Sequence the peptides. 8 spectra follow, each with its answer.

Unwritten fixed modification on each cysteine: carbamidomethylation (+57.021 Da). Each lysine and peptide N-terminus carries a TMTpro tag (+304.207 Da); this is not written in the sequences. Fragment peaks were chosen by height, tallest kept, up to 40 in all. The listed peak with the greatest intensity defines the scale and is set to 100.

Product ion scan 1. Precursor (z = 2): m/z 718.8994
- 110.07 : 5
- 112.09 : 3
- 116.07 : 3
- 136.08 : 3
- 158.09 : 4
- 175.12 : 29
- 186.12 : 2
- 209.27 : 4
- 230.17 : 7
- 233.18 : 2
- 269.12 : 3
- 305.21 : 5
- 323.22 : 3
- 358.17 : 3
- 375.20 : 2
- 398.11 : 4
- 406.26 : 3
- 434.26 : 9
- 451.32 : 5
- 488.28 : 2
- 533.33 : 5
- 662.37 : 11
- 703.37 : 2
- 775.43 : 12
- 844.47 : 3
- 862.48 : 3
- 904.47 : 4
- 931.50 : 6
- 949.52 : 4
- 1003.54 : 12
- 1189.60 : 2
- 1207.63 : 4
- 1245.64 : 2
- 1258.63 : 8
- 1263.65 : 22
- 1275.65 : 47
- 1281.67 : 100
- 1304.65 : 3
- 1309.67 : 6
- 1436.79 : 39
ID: EVELSSLAER
Confidence: 0.99
Peak assignments: Imm-R-NH3 112.09, y_1-NH3 158.09, y_1 175.12, cleaved tag 305.21, y_3-NH3 358.17, y_3 375.20, a_1 406.26, b_1 434.26, y_4 488.28, b_2 533.33, b_3 662.37, b_5-H2O 844.47, b_5 862.48, y_8 904.47, b_6-H2O 931.50, b_6 949.52, y_9 1003.54, p 1436.79

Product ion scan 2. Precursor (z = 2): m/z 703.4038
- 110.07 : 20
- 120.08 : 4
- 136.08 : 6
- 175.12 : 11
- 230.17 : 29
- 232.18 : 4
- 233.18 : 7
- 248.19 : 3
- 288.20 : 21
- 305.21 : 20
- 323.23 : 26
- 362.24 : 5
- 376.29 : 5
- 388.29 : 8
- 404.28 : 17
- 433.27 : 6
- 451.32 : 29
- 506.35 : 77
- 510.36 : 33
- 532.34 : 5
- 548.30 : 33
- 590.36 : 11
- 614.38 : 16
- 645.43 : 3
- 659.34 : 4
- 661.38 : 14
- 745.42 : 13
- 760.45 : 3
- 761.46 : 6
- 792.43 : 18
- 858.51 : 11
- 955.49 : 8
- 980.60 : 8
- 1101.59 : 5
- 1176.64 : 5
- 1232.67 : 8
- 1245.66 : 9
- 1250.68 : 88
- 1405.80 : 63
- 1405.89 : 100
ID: GADIMYK
Confidence: 0.99
Peak assignments: Imm-Y 136.08, cleaved tag 305.21, b_1 362.24, b_2 433.27, y_1 451.32, b_3 548.30, y_2 614.38, b_4 661.38, y_3 745.42, b_5 792.43, y_4 858.51, b_6 955.49, p 1405.80

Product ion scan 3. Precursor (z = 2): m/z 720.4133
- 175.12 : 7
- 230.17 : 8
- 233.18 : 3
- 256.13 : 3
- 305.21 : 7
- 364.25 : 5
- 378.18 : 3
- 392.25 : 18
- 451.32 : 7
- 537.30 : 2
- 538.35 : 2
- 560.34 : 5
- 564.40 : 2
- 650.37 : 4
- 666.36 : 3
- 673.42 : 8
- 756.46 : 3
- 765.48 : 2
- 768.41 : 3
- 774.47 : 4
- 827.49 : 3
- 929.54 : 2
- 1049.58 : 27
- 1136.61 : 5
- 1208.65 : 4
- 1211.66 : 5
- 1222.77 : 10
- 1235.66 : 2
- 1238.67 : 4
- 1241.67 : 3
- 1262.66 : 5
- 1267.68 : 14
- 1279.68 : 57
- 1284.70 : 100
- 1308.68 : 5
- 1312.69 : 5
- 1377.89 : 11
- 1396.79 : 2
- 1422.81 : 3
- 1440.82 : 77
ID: SPAITATVYGR
Confidence: 0.90
Peak assignments: y_1 175.12, cleaved tag 305.21, a_1 364.25, y_3-NH3 378.18, b_1 392.25, b_3 560.34, y_6 666.36, b_4 673.42, b_5-H2O 756.46, b_5 774.47, b_6-H2O 827.49

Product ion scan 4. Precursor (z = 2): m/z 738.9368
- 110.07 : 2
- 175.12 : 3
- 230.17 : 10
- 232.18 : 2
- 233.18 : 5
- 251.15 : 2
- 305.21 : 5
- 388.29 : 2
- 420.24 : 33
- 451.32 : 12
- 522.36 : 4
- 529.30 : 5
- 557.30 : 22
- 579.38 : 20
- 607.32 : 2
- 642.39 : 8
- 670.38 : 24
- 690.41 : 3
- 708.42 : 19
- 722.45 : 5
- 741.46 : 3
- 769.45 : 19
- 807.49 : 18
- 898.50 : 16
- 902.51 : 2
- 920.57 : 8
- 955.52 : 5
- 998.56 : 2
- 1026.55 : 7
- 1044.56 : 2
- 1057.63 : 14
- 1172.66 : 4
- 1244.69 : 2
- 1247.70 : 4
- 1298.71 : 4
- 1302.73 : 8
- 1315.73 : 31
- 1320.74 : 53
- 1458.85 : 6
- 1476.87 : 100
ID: DHLVEGAK
Confidence: 0.99
Peak assignments: Imm-H 110.07, HL internal 251.15, cleaved tag 305.21, b_1 420.24, y_1 451.32, y_2 522.36, b_2 557.30, y_3 579.38, a_3 642.39, b_3 670.38, y_4-H2O 690.41, y_4 708.42, a_4 741.46, b_4 769.45, y_5 807.49, b_5 898.50, y_6 920.57, b_6 955.52, a_7 998.56, b_7 1026.55, y_7 1057.63, p 1476.87

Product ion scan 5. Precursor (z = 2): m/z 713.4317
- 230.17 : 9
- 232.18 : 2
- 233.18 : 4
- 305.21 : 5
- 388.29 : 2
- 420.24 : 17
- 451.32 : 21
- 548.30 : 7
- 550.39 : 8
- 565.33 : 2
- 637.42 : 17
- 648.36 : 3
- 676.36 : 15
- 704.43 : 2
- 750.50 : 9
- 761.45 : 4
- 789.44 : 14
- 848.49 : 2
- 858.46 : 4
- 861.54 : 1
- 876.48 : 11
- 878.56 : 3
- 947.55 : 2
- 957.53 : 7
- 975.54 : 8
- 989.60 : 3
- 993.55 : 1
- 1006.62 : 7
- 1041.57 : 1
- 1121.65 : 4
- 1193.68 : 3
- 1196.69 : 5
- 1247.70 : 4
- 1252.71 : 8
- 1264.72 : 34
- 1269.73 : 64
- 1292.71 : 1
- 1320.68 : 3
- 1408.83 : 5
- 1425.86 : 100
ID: DQQLSVK
Confidence: 0.99
Peak assignments: cleaved tag 305.21, b_1 420.24, y_1 451.32, b_2 548.30, y_2 550.39, y_3 637.42, a_3 648.36, b_3 676.36, p-H2O(2+) 704.43, y_4 750.50, a_4 761.45, b_4 789.44, a_5 848.49, b_5-H2O 858.46, y_5-NH3 861.54, b_5 876.48, y_5 878.56, a_6 947.55, b_6-H2O 957.53, b_6 975.54, y_6-NH3 989.60, y_6 1006.62, p 1425.86

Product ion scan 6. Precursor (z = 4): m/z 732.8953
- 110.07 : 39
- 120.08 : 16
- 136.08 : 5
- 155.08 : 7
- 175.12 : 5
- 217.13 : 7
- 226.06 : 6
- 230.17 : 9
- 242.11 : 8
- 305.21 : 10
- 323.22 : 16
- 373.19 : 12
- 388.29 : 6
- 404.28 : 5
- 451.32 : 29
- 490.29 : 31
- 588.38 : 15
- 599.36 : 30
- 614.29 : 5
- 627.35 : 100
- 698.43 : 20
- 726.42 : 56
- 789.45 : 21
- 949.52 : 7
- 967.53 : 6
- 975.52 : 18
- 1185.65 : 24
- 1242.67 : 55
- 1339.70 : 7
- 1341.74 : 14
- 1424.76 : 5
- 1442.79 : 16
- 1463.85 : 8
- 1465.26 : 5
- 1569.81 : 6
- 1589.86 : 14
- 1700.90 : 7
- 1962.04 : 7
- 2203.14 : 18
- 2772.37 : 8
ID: GQHVPGSPFQFTVGPLGEGGSHK
Confidence: 0.99
Peak assignments: Imm-H 110.07, Imm-F 120.08, PG internal 155.08, PGS internal 242.11, cleaved tag 305.21, PFQ internal 373.19, y_1 451.32, b_2 490.29, y_2 588.38, a_3 599.36, PGSPFQ internal 614.29, b_3 627.35, a_4 698.43, b_4 726.42, y_5 789.45, b_7-H2O 949.52, b_7 967.53, y_7 975.52, y_9 1185.65, y_10 1242.67, b_10 1339.70, y_11 1341.74, y_12 1442.79, b_12-H2O 1569.81, y_13 1589.86, y_14-NH3 1700.90, y_16 1962.04, y_19 2203.14

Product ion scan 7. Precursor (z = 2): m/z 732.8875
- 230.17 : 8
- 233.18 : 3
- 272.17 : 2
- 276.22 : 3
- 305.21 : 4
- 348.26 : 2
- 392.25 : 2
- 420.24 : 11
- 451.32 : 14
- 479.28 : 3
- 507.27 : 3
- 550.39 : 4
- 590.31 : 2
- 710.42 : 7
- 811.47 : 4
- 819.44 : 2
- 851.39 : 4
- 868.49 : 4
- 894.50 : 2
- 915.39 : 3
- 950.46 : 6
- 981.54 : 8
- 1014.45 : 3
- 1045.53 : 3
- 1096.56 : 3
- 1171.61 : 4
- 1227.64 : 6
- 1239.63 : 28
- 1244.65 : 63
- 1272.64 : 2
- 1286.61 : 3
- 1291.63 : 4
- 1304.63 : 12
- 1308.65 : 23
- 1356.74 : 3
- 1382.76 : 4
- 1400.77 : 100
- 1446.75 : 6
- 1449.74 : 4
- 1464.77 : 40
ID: DSM[Oxidation]TCVK
Confidence: 0.90
Peak assignments: cleaved tag 305.21, a_1 392.25, b_1 420.24, y_1 451.32, a_2 479.28, b_2 507.27, y_2 550.39, b_3-CH4SO 590.31, y_3 710.42, y_4 811.47, b_5-CH4SO 851.39, y_5-CH4SO 894.50, b_5 915.39, b_6-CH4SO 950.46, y_6-CH4SO 981.54, b_6 1014.45, y_6 1045.53, p 1464.77

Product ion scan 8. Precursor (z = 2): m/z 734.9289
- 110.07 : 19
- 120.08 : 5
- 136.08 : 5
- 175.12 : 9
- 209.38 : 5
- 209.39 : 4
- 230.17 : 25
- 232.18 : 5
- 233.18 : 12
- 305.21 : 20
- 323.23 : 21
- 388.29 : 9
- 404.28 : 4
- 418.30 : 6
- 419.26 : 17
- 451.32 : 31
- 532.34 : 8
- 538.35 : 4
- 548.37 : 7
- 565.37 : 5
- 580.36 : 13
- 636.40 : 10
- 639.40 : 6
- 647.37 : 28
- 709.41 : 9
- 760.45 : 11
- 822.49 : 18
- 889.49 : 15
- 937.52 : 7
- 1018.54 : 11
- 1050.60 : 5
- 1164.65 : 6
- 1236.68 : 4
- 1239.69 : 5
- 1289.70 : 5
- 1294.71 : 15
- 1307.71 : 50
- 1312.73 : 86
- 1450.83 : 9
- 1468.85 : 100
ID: NLDLEEK
Confidence: 0.99
Peak assignments: cleaved tag 305.21, b_1 419.26, y_1 451.32, b_2 532.34, y_2 580.36, b_3 647.37, y_3 709.41, b_4 760.45, y_4 822.49, b_5 889.49, y_5 937.52, b_6 1018.54, y_6 1050.60, p 1468.85

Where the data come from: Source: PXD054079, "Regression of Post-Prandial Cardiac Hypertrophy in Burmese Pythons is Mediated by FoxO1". Organism: Python bivittatus. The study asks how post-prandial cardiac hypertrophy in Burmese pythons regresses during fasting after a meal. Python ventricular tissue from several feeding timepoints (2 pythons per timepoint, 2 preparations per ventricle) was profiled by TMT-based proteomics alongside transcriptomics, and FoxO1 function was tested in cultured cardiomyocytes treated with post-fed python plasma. The digest was prepared with trypsin. Measurements were performed with Q Exactive HF-X as the instrument. The peak lists were processed by MaxQuant, which moves fragments of known charge to their 1+ m/z.